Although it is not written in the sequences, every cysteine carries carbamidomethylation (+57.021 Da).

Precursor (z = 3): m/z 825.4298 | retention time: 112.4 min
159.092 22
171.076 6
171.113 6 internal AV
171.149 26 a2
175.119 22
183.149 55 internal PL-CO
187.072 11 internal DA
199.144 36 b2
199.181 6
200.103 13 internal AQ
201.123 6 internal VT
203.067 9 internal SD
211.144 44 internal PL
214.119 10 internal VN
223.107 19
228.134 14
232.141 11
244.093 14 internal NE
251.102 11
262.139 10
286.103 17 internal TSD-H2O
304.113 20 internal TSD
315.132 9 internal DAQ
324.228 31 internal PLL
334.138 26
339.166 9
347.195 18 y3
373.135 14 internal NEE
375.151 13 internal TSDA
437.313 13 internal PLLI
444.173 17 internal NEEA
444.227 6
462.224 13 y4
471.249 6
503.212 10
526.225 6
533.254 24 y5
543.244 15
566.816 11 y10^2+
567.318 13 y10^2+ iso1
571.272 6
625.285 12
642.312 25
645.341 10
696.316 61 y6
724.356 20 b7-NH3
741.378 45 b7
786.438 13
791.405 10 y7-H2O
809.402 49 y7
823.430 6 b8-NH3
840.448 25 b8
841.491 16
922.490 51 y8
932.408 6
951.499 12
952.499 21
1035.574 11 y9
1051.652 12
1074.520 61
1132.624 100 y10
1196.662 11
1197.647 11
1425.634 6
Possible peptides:
1. VVVNEEAVTSDAQPLLIYADAEK: secure
Mods: none
Calculated monoisotopic mass: 2473.2588 Da
Mass error: +3.5 ppm
Bonds covered: 11 of 22
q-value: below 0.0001
Taxon: Ruegeria pomeroyi
Measured neutral mass: 2473.268 Da
Order not shown by the fragments: V3-A7, T9-Q13, A21-K23

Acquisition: Species listed for the study: Alteromonas macleodii and Ruegeria pomeroyi DSS-3. Proteolysis: trypsin. The data come from Orbitrap Fusion.